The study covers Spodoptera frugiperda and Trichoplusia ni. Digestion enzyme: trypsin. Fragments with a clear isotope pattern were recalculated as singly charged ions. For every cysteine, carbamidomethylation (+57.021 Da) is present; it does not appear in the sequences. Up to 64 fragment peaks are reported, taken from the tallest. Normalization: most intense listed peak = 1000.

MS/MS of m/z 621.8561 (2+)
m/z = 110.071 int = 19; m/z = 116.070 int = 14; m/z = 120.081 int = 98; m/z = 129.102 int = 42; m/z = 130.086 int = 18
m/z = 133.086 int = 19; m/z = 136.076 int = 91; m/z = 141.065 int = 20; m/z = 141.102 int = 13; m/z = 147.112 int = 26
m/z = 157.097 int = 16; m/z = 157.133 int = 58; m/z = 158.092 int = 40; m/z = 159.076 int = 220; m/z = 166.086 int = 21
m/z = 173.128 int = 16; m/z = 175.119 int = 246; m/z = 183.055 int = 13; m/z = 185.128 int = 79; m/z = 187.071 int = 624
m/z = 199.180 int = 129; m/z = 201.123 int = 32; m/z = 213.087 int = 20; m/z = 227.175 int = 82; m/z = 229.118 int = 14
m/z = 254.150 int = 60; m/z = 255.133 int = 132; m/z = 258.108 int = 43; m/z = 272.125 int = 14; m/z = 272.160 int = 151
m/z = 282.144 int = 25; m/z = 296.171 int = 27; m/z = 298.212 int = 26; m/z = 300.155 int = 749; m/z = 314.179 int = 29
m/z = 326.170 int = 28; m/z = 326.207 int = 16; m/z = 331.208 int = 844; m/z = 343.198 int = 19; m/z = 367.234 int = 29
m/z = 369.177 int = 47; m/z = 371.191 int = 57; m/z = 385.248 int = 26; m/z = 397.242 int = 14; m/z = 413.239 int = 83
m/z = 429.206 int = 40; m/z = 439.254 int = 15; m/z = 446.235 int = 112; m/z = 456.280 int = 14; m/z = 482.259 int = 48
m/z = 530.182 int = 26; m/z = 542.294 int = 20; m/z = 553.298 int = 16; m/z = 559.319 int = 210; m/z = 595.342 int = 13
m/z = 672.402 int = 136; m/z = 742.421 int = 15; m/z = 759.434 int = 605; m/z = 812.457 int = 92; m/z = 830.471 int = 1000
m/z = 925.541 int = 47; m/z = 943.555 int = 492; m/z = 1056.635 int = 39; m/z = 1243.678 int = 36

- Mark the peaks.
  129.102 int(GV-CO), 157.097 int(GV), 157.133 int(AL-CO), 158.092 y1-NH3, 159.076 a2, 173.128 int(SL-CO), 175.119 y1, 185.128 int(AL), 187.071 b2, 199.180 int(LL-CO), 201.123 int(SL), 227.175 int(LL), 229.118 int(LD), 272.125 int(DGV), 272.160 a3, 282.144 b3-H2O, 298.212 int(ALL), 300.155 b3, 314.179 y3-NH3, 331.208 y3, 413.239 b4, 429.206 y4-NH3, 446.235 y4, 542.294 y5-NH3, 553.298 b6-H2O, 559.319 y5, 672.402 y6, 759.434 y7, 812.457 y8-H2O, 830.471 y8, 925.541 y9-H2O, 943.555 y9, 1056.635 y10

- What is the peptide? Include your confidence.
  DALLASLLDGVR (prob. 0.99)

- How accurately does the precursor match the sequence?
  The calculated m/z comes out at 621.8563, for an error of -0.2 ppm.

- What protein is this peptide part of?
  DnaJ homolog subfamily C member 13 isoform X1 (LOC118265857, A0A9R0DP39, Spodoptera frugiperda), residues 315 to 326 (not unique: other genes encoding it, 1).

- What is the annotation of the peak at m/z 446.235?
  The peak at m/z 446.235 comes from y4, that is, the last 4 residues (DGVR), charge 1+.